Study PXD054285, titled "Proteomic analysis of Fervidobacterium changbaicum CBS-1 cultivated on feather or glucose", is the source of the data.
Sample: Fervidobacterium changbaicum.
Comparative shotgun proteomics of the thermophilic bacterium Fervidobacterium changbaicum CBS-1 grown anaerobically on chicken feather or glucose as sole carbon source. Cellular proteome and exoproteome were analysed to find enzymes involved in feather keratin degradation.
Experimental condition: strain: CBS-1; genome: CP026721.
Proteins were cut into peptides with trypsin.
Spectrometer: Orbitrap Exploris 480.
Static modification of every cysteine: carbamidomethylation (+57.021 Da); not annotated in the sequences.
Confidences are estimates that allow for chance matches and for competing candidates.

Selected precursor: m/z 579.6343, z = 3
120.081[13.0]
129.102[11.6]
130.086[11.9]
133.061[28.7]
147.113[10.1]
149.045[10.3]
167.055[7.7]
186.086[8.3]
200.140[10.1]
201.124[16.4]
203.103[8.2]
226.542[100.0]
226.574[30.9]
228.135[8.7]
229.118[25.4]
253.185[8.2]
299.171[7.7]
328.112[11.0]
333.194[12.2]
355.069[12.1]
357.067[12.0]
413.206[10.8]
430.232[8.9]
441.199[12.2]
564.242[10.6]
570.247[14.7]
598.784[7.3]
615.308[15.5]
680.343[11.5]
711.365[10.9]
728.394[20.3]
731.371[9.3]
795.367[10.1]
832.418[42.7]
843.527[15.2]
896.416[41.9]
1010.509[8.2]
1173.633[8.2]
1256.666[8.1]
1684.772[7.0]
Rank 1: TTNLANLITDSM[Oxidation]LWK
Match confidence: 0.99
Chemical formula: C76H125N19O25S
Theoretical neutral mass: 1735.8815 Da
Share of listed intensity explained: 38%
Bonds covered: 9 of 14
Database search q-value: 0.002
Source protein: Bifunctional UDP-sugar hydrolase/5'-nucleotidase (CBS1_01430, A0ABX5QQ00)
Precursor neutral mass: 1735.881 Da
Assigned peaks:
147.113,y1
333.194,y2
680.343,y5
795.367,y6
896.416,y7
203.103,b2
430.232,b4
615.308,b6
728.394,b7
129.102,y1-H2O
130.086,y1-NH3
731.371,y6-CH4SO
832.418,y7-CH4SO
413.206,b4-NH3
711.365,b7-NH3
299.171,internal NLA